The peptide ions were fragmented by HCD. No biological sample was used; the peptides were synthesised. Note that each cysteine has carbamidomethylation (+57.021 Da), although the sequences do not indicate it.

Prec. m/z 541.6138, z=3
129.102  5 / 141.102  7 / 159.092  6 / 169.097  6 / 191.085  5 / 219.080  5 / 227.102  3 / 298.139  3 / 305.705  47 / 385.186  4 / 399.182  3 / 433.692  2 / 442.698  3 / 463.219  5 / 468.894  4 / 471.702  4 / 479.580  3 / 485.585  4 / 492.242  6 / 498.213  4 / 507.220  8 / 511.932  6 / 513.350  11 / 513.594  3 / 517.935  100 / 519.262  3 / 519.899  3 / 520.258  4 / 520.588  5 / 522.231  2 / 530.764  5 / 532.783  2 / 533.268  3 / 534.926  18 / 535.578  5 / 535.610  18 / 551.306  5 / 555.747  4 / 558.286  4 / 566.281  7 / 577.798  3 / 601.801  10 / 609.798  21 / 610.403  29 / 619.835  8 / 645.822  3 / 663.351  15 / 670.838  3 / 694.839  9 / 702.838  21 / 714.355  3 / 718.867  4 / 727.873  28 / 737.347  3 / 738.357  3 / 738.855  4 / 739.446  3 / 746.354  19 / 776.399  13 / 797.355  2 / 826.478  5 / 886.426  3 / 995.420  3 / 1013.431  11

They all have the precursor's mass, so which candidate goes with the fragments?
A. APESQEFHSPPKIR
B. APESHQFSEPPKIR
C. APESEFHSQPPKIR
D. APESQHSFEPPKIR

Answer B: APESHQFSEPPKIR. A count of matched b and y ions gives 12 for A, 19 for B, 12 for C and 14 for D.

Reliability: 0.99
Peak labels:
141.10,a2
169.10,b2
227.10,PE internal
298.14,b3
305.71,y5²⁺
399.18,b7²⁺
433.69,b8-H2O²⁺
442.70,b8²⁺
485.59,y12³⁺
498.21,b9-H2O²⁺
507.22,b9²⁺
513.35,y4
517.94,y13³⁺
522.23,b5
535.61,parent-H2O³⁺
551.31,y9²⁺
555.75,b10²⁺
610.40,y5
619.84,y10²⁺
663.35,y11²⁺
718.87,y12-H2O²⁺
727.87,y12²⁺
739.45,y6
776.40,y13²⁺
797.36,b7
826.48,y7
995.42,b9-H2O
1013.43,b9